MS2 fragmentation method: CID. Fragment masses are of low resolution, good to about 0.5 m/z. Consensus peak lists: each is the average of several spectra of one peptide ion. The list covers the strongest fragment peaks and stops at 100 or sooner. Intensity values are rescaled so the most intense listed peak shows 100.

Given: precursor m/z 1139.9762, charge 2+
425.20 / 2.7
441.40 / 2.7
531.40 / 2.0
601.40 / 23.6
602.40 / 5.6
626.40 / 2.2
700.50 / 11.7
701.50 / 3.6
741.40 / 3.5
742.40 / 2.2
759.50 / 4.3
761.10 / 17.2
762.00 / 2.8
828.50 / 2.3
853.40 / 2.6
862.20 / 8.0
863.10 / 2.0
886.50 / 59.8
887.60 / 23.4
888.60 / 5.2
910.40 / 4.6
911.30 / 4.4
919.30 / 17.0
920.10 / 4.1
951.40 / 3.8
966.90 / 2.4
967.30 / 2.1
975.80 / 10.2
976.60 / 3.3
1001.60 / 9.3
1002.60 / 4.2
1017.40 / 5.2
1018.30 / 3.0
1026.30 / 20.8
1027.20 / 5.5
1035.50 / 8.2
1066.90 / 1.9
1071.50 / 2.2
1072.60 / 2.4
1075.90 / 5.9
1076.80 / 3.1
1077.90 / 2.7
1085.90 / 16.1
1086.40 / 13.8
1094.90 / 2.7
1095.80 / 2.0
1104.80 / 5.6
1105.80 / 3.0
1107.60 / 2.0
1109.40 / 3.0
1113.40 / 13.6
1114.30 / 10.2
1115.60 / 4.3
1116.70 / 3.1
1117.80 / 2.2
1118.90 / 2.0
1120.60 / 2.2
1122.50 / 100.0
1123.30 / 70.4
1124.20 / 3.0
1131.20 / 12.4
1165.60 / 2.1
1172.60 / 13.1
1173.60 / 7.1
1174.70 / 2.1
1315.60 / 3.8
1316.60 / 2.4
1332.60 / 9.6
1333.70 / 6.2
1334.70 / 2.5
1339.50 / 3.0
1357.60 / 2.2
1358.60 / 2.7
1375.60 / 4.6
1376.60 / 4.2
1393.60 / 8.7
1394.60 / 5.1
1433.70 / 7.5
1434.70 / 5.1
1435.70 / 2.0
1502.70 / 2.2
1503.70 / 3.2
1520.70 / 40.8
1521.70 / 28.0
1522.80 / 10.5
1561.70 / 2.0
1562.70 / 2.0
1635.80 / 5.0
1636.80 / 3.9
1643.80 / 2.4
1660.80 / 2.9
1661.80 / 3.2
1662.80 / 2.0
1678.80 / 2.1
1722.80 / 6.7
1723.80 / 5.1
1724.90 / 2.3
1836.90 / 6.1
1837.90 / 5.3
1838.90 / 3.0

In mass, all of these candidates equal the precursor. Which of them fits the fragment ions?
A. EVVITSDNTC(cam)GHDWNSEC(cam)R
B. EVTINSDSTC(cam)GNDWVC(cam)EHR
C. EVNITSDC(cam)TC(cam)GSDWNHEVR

EVTINSDSTC(cam)GNDWVC(cam)EHR, labeled B. b and y ions matched to peaks: 6 for A, 24 for B and 9 for C.

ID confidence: 0.99
Fragment matches: [(441.40, "y3 +EHR"), (601.40, "y4 +C(cam)"), (700.50, "y5 +V"), (886.50, "y6 +W"), (1001.60, "y7 +D"), (1115.60, "y8 +N"), (1172.60, "y9 +G"), (1332.60, "y10 +C(cam)"), (1433.70, "y11 +T"), (1520.70, "y12 +S"), (761.10, "y12 2+"), (1635.80, "y13 +D"), (1722.80, "y14 +S"), (1836.90, "y15 +N"), (919.30, "y15 2+"), (975.80, "y16 2+ +I"), (1026.30, "y17 2+ +T"), (759.50, "b7"), (1107.60, "b10 +STC(cam)"), (1393.60, "b13 +GND"), (1678.80, "b15 +WV"), (1315.60, "y10-NH3"), (1502.70, "y12-H2O"), (1503.70, "y12-NH3"), (626.40, "b6-H2O"), (741.40, "b7-H2O"), (828.50, "b8-H2O"), (1375.60, "b13-H2O"), (1561.70, "b14-H2O"), (1660.80, "b15-H2O"), (1131.20, "prec-H2O 2+"), (602.40, "y4 isotope"), (701.50, "y5 isotope"), (887.60, "y6 isotope"), (1002.60, "y7 isotope"), (1116.70, "y8 isotope"), (1173.60, "y9 isotope"), (1316.60, "y10-NH3 isotope"), (1333.70, "y10 isotope"), (1394.60, "b13 isotope"), (1434.70, "y11 isotope"), (1521.70, "y12 isotope"), (1636.80, "y13 isotope"), (1723.80, "y14 isotope"), (1837.90, "y15 isotope")]